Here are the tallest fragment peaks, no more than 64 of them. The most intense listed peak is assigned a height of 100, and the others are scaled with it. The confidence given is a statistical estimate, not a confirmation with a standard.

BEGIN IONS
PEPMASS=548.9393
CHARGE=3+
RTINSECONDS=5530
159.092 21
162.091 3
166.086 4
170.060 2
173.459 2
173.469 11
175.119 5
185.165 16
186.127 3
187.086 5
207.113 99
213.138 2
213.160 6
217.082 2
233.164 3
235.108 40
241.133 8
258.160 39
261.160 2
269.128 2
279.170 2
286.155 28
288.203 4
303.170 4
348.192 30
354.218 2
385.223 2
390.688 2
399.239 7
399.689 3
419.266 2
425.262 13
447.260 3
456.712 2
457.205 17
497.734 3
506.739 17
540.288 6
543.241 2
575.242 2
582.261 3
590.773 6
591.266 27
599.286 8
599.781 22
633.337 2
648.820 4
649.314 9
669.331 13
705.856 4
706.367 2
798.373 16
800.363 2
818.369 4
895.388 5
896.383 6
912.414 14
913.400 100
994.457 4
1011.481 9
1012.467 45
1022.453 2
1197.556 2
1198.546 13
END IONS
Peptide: SFLVWVN(+0.98)EEDHLR
Chance of being right: 0.99
Lower-ranked matches: none
PTMs: deamidation on N7; Formula: C75H109N19O23; Cleavages seen: 11 of 12; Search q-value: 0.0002; Source protein: Creatine kinase M-type (CKM, Q5XLD3); Location: 224-236; Species: Sus scrofa; Neutral mass: 1643.796 Da
Annotation: 159.092 [Imm-W] | 175.119 [y1+] | 185.165 [int(LV-CO)] | 207.113 [a2+] | 213.160 [int(LV)] | 233.164 [int(FL-CO)] | 235.108 [b2+] | 258.160 [int(VW-CO)] | 261.160 [int(FL)] | 286.155 [int(VW)] | 288.203 [y2+] | 348.192 [b3+] | 385.223 [int(VWV)] | 390.688 [y6-H2O++] | 399.239 [int(LVW)] | 399.689 [y6++] | 419.266 [a4+] | 425.262 [y3+] | 447.260 [b4+] | 457.205 [y7++] | 497.734 [y8-H2O++] | 506.739 [y8++] | 540.288 [y4+] | 590.773 [y9-H2O++] | 591.266 [y9-NH3++] | 599.781 [y9++] | 633.337 [b5+] | 649.314 [y10++] | 669.331 [y5+] | 705.856 [y11++] | 798.373 [y6+] | 895.388 [y7-H2O+] | 896.383 [y7-NH3+] | 913.400 [y7+] | 994.457 [y8-H2O+] | 1012.467 [y8+] | 1198.546 [y9+]

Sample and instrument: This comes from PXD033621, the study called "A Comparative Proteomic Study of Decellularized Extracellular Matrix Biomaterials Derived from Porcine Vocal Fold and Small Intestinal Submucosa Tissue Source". The sample is from Sus scrofa. Experimental condition: material: vocal fold; treatment: native (not decellularized). The protease used was trypsin. Mass spectrometer: Orbitrap Fusion.